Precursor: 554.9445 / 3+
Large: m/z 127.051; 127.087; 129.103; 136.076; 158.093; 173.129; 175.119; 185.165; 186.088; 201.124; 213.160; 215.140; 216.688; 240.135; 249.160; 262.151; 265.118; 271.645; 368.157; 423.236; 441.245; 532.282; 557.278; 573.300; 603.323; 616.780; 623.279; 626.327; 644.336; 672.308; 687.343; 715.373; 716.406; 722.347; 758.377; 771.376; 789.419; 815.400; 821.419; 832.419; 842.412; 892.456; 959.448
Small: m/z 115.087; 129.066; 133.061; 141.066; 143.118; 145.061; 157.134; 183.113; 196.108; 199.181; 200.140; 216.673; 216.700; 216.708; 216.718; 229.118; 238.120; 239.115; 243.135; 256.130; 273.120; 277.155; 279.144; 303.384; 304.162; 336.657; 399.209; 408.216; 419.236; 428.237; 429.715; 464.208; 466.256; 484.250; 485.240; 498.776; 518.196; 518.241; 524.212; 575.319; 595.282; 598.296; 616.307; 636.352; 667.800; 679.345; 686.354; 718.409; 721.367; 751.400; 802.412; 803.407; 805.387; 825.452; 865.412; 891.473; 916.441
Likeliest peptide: AN[+0.9840]AEHVVVAVDGTHSR
Probability correct: 75%
Not ruled out: another sequence or form, probability 25%
Peak assignments:
y1-NH3 158.093
y1 175.119
y2 262.151
y5 2+ 279.144
y6 2+ 336.657
y3 399.209
b5 524.212
y5 557.278
a6 595.282
b6 623.279
y6 672.308
b7 722.347
y7 771.376
b8-H2O 803.407
b8 821.419
y8 842.412
b9 892.456

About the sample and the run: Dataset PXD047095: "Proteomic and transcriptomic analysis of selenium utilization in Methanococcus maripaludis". The material is from Methanococcus maripaludis. Cell pellets lysed in urea/thiourea, reduced with DTT, alkylated with iodoacetamide, trypsin digested, ZipTip C18 desalted; nanoLC on Acclaim PepMap C18 with label-free DDA on a Q Exactive HF via NanoMate. Sample details: strain: JJ (DSM 2067); genome: CP026606; material: cells; medium: McSe medium. enzyme=trypsin. The spectra were recorded with HCD fragmentation.